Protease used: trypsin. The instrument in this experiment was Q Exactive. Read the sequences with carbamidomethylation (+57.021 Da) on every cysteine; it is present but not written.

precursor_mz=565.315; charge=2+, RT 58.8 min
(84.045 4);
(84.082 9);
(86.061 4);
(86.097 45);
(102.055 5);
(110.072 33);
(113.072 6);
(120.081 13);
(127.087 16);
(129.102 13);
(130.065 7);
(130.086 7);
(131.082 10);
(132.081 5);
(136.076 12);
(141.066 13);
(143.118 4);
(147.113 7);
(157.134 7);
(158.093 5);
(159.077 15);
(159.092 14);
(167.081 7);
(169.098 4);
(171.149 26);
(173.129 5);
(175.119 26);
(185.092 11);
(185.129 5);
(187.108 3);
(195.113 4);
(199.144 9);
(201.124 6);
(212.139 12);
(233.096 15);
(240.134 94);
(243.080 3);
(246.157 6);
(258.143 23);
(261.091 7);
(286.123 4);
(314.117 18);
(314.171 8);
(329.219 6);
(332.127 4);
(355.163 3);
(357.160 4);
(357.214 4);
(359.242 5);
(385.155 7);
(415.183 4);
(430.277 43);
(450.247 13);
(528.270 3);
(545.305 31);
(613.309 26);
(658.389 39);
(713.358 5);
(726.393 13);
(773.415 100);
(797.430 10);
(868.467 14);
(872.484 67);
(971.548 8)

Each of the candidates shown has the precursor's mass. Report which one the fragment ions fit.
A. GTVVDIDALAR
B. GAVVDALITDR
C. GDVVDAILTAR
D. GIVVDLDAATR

A

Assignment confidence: high
Peak labels: 175.12: y1 | 246.16: y2 | 359.24: y3 | 430.28: y4 | 545.31: y5 | 658.39: y6 | 773.42: y7 | 872.48: y8 | 971.55: y9 | 159.08: b2 | 258.14: b3 | 357.21: b4 | 158.09: y1-17 | 141.07: b2-18 | 240.13: b3-18 | 131.08: a2 | 329.22: a4 | 157.13: internal-AL-28 | 171.15: internal-VV-28 | 173.13: internal-TV-28 | 185.13: internal-AL | 199.14: internal-VV | 201.12: internal-TV | 314.17: internal-VVD | 415.18: internal-DIDA | 86.10: Imm-L/I